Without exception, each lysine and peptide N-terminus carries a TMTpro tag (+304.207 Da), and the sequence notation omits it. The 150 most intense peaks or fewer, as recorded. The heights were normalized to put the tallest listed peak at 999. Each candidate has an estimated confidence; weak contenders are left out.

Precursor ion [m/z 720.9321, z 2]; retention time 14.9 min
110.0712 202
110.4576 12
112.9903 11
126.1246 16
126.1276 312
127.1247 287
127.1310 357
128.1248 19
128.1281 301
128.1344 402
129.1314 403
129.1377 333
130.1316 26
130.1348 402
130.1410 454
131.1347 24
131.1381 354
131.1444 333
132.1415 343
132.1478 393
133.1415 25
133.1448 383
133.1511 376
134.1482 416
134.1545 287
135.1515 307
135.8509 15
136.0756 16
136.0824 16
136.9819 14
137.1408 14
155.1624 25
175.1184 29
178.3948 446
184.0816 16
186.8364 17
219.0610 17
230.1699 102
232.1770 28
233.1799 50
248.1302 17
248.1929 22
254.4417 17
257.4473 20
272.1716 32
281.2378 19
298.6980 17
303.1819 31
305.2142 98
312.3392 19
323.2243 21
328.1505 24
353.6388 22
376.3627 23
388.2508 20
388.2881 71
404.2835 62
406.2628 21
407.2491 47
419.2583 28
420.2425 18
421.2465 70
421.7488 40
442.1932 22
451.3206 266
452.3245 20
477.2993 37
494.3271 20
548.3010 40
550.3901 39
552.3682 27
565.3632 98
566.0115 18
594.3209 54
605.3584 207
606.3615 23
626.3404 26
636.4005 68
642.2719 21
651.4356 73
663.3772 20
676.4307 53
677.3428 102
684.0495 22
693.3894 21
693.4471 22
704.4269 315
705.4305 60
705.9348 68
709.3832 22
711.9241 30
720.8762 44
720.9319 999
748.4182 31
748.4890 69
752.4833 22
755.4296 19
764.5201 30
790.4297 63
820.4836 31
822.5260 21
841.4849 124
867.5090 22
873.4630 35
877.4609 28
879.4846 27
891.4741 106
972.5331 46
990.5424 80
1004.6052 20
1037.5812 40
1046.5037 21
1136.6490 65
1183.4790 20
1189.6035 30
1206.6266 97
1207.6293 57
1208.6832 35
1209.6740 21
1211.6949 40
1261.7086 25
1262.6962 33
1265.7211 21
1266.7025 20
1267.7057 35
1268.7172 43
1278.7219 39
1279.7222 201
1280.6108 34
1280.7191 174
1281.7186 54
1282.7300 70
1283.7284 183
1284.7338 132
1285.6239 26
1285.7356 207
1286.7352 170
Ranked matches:
1. NEELTVK: 98%
Modifications: only the fixed ones
Molecular formula: C51[13C]14H111N11[15N]4O20
Calculated mass: 1439.8481 Da
Mass error: +1.1 ppm
Cleavages seen: 6 of 6
Source protein: Tropomyosin-1 (TPM1, P17536)
Protein positions: 175-181
Organism: Saccharomyces cerevisiae
Observed mass: 1439.850 Da
Assignments: 720.9319 prec 2+; 130.1410 tag reporter; 134.1482 tag reporter; 129.1314 tag reporter; 128.1344 tag reporter; 130.1348 tag reporter; 132.1478 tag reporter; 133.1448 tag reporter; 133.1511 tag reporter; 127.1310 tag reporter; 131.1381 tag reporter; 132.1415 tag reporter; 131.1444 tag reporter; 129.1377 tag reporter; 126.1276 tag reporter; 135.1515 tag reporter; 128.1281 tag reporter; 134.1545 tag reporter; 127.1247 tag reporter; 451.3206 y1; 891.4741 b5; 677.3428 b3; 305.2142 whole tag; 990.5424 b6; 651.4356 y3; 790.4297 b4; 972.5331 b6-H2O; 548.3010 b2; 550.3901 y2; 873.4630 b5-H2O; 764.5201 y4; 711.9241 prec-H2O 2+; 419.2583 b1; 130.1316 tag reporter; 133.1415 tag reporter; 131.1347 tag reporter; 452.3245 y1 iso1; 128.1248 tag reporter; 126.1246 tag reporter

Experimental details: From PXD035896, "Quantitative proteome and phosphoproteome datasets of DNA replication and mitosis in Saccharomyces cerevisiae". The analysed material came from Saccharomyces cerevisiae. Sample conditions: strain: W303; material: cells; genotype: wild type; medium: YEPD (yeast extract, peptone, glucose); method: TMT isobaric labelling. Protease: trypsin. The fragments were produced by HCD.